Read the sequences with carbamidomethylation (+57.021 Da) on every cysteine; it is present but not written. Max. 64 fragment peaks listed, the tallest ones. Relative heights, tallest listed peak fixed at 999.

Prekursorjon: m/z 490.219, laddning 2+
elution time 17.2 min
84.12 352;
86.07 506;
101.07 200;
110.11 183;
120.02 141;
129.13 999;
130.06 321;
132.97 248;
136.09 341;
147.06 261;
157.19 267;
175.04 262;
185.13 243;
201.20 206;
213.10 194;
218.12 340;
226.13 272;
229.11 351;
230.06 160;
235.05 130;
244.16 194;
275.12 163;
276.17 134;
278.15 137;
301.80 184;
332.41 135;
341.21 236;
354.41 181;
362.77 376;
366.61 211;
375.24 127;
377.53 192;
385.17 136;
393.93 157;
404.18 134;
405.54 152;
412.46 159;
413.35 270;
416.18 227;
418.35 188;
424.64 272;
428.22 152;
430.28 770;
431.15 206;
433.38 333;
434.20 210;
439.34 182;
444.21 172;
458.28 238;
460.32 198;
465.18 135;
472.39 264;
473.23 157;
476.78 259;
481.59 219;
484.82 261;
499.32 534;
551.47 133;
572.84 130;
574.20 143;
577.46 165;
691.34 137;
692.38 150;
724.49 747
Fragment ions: b2 at 129.13, y4 at 430.28, y2 at 218.12, y4 M+1 at 431.15, y2-NH3 at 201.20, a2 at 101.07, y5 at 577.46, F immonium at 120.02, y6 at 691.34, b4-H2O at 385.17
Peptide call: AGCNFPDKA 99%
Mods: only the fixed ones
Chemical formula: C41H62N12O14S
Monoisotopic mass: 978.4229 Da
Intensity explained: 21%
Bonds covered: 5 of 8
Protein match: Glycolipid transfer protein GLTP (GLTP, A0A125YWQ2)
Residues: 222-230
Species: Toxoplasma gondii

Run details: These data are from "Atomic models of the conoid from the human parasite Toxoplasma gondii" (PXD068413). The sample originates from Toxoplasma gondii. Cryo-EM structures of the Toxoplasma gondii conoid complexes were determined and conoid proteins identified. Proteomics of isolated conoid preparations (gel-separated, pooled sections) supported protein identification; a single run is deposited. Digestion of the proteins employed trypsin. The instrument used was Orbitrap Eclipse. MS2 resolution: low (0.5 m/z tolerance).